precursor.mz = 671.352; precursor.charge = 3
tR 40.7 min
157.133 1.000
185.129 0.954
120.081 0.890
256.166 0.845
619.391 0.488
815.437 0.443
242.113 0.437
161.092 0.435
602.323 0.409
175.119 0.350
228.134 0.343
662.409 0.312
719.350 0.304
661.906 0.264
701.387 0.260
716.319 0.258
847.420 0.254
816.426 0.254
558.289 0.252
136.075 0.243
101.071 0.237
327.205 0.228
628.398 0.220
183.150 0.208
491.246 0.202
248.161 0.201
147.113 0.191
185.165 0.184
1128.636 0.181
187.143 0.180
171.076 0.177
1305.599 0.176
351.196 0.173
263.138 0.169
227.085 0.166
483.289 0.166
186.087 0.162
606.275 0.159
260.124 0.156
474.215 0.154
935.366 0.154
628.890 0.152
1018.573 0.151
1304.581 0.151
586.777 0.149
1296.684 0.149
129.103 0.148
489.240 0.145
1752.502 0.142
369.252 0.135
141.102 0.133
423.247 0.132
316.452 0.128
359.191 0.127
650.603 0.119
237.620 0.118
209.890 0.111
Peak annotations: 175.119 is y1 +R | 489.240 is y4 +QGE | 602.323 is y5 +L | 701.387 is y6 +V | 351.196 is y6 2+ | 815.437 is y7 +N | 1128.636 is y10 +VTI | 260.124 is b3 +STA | 359.191 is b4 +V | 474.215 is b5 +D | 716.319 is b7 +NQ | 171.076 is b2-H2O | 242.113 is b3-H2O | 161.092 is a2 | 327.205 is INV internal | 101.071 is imm Q
Suggested sequence: STAVDNQPAVTINVLQGER
Estimated confidence: 99%
Other contenders: none
Formula: C84H142N26O31 | Bonds covered: 10 of 18 | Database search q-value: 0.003 | Observed mass: 2011.034 Da | Cleavage: one end was not made by the enzyme | Order not shown by the fragments: S1-A3, N6-Q7, P8-A9, V10-I12, Q16-E18

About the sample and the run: The digestion used trypsin. The fragmentation method was HCD, and the measurements were made on Q Exactive HF.